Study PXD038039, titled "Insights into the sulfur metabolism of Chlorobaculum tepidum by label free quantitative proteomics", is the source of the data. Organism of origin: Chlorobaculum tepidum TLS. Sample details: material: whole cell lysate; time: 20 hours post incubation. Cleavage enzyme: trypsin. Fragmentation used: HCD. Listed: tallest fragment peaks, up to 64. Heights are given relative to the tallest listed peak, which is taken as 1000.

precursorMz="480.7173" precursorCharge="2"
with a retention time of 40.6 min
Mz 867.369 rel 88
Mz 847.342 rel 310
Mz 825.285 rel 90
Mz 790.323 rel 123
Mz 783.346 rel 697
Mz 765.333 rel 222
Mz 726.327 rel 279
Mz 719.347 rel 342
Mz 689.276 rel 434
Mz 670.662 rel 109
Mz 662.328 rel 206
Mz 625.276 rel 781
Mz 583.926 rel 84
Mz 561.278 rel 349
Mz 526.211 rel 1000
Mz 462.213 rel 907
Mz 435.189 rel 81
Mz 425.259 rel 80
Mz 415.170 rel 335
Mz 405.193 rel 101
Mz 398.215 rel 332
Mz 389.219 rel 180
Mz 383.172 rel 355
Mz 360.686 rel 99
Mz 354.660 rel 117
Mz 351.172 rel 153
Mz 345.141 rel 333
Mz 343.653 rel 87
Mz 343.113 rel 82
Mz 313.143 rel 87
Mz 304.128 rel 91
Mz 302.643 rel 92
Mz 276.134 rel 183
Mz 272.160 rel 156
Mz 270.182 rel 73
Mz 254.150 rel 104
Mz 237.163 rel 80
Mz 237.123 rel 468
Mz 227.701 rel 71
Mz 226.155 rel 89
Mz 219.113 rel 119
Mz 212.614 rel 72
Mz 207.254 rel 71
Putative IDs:
1) LGTYGM[Oxidation]M[Oxidation]R - 0.99
Elemental formula: C39H65N11O13S2; Bonds covered: 4 of 7; Species: Chlorobaculum tepidum; Measured neutral mass: 959.420 Da; Stretches of unproven order: G5-R8
Peak labels: y4 526.211, y5 689.276, y5 2+ 345.141, y6 790.323, y7 847.342, b3 272.160, y3-CH4SO 405.193, y4-CH4SO 462.213, y5-CH4SO 625.276, y5-CH4SO 2+ 313.143, y6-CH4SO 726.327, y7-CH4SO 783.346, y7-H2O 2+ 415.170, b3-H2O 254.150